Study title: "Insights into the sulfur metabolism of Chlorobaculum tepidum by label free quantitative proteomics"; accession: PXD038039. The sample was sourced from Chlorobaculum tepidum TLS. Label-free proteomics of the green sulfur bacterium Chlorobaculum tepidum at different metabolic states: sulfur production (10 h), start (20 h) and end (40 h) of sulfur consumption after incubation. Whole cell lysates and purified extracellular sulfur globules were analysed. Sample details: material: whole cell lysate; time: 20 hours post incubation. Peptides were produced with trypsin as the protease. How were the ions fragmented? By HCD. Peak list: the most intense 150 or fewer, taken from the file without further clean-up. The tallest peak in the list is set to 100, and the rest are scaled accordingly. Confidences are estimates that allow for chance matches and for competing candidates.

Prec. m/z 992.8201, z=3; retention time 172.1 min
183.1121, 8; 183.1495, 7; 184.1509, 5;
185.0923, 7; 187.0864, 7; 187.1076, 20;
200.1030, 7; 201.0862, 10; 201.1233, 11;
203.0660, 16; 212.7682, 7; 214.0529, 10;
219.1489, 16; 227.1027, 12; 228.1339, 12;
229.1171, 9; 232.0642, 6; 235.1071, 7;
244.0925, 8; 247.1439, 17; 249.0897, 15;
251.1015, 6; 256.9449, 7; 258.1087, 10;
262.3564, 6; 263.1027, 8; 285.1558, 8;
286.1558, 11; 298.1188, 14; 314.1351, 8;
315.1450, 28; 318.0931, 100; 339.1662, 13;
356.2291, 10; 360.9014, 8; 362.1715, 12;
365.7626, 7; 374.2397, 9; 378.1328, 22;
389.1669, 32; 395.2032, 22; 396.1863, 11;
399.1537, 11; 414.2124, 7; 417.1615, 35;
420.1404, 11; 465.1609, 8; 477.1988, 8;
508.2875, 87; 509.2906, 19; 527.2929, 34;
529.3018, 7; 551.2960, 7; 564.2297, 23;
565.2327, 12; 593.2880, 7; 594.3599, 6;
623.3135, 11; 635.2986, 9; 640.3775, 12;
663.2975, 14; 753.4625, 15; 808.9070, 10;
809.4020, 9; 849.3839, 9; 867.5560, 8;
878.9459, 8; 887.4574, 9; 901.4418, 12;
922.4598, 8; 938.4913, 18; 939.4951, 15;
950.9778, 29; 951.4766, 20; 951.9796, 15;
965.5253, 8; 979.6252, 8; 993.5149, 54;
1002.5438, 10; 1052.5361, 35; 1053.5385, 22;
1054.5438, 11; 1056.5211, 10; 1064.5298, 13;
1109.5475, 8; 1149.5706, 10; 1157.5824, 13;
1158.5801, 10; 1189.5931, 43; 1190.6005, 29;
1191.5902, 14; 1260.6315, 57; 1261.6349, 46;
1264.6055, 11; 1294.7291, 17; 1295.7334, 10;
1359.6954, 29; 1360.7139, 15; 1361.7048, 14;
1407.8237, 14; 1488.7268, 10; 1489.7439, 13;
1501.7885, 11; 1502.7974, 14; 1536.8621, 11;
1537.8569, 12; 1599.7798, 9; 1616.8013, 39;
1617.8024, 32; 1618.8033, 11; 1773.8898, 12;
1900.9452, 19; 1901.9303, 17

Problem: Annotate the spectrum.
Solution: y3 at 395.2032, y4 at 508.2875, y5 at 623.3135, y8 at 938.4913, y9 at 1052.5361, y10 at 1189.5931, y11 at 1260.6315, y12 at 1359.6954, y15 at 1616.8013, y15^2+ at 808.9070, y18^2+ at 922.4598, y19 at 1900.9452, y19^2+ at 950.9778, y22^2+ at 1157.5824, b2 at 203.0660, b3 at 318.0931, b4 at 417.1615, b5 at 564.2297, b6 at 663.2975, b7 at 849.3839, y15-NH3 at 1599.7798, b4-H2O at 399.1537, a4 at 389.1669, a6 at 635.2986, p^2+ at 1488.7268, internal AE at 201.0862, internal EV-CO at 201.1233, internal VF-CO at 219.1489, internal QV at 228.1339, internal EV at 229.1171, internal VF at 247.1439, internal GAE at 258.1087, internal QVG at 285.1558, internal VW at 286.1558, internal WQ at 315.1450, internal DVF at 362.1715, internal VWQ at 414.2124, internal DDVF at 477.1988, y4 isotope at 509.2906, b5 isotope at 565.2327, y15^2+ isotope at 809.4020, y8 isotope at 939.4951, y19^2+ isotope at 951.4766, y19^2+ 2nd isotope at 951.9796, y9 isotope at 1053.5385, y9 2nd isotope at 1054.5438, y10 isotope at 1190.6005, y11 isotope at 1261.6349, y15 isotope at 1617.8024, y15 2nd isotope at 1618.8033

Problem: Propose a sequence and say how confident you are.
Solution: SDDVFVWQVGAGVGAEVAHNTTLDLGYR
Probability correct: 0.99